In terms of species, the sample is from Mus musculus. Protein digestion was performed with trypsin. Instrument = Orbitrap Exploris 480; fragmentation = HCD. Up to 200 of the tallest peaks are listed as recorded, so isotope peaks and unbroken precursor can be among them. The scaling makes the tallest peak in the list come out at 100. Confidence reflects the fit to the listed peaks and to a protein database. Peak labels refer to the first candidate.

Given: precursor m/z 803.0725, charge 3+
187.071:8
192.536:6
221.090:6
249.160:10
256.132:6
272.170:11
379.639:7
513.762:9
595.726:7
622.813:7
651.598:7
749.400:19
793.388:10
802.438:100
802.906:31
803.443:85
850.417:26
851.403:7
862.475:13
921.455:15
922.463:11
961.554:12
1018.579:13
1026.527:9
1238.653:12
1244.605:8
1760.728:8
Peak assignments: y8 793.388; y9 850.417; y10 921.455; b8 1026.527; b8^2+ 513.762; b10 1244.605; b10^2+ 622.813; y10 isotope 922.463
Putative peptide: QLRELEEQFALEAGGYQAGAAR
Chance of being right: 0.60
Alternative assignments: another sequence or form (confidence 0.40)